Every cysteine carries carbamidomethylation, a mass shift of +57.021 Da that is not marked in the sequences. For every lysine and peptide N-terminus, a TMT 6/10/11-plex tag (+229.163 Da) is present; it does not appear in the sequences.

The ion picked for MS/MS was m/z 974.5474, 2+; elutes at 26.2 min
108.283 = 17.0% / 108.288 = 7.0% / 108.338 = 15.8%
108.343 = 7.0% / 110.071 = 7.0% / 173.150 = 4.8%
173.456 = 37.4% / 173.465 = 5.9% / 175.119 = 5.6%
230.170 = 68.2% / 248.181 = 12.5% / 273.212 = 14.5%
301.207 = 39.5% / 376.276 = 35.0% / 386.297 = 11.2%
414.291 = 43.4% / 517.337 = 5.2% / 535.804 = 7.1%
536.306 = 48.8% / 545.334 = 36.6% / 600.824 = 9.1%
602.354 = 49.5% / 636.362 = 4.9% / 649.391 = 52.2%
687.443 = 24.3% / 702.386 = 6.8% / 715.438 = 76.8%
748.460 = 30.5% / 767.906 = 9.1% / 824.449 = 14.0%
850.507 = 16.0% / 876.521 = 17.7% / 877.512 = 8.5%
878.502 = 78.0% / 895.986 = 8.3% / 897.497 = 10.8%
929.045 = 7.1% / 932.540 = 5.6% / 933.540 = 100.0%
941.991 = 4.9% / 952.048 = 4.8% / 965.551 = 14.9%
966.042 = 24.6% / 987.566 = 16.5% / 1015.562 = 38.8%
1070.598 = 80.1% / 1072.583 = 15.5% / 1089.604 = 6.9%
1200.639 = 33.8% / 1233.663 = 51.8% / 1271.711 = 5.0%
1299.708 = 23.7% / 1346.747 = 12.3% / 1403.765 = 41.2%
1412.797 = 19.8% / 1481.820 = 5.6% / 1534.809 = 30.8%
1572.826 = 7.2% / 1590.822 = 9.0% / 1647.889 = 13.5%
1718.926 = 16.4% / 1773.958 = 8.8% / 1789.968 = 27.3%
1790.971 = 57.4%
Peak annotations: imm. H = 110.07; cleaved tag = 230.17; a1 = 273.21; b1 = 301.21; y1 = 376.28; a2 = 386.30; b2 = 414.29; a3 = 517.34; y7++ = 535.80; y2 = 536.31; b3 = 545.33; b9++ = 600.82; b4 = 602.35; y3 = 649.39; a5 = 687.44; y10++ = 702.39; b5 = 715.44; y4 = 748.46; y11++ = 767.91; y12++ = 824.45; a6 = 850.51; y5 = 876.52; b6 = 878.50; y6 = 933.54; parent-H2O++ = 965.55; parent-NH3++ = 966.04; a7 = 987.57; b7 = 1015.56; y7 = 1070.60; b8 = 1072.58; b9 = 1200.64; y8 = 1233.66; a10 = 1271.71; b10 = 1299.71; y9 = 1346.75; y10 = 1403.77; b11 = 1412.80; y11 = 1534.81; b12 = 1572.83; y12 = 1647.89
ID: ALMGLYHGQVLCK
Certainty: near certain
Could also be: none close
PTMs: only the fixed ones
Explained intensity: 80%
Cleavages seen: 12 of 12
Species: Homo sapiens
Order taken from the database: none

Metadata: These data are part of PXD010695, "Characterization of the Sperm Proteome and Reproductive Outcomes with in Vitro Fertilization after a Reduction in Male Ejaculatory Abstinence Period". Sample from Homo sapiens. The sample: material: sperm from semen; clinical group: normal. Proteins were subjected to digestion with trypsin. Spectra were recorded on Orbitrap Fusion using HCD fragmentation.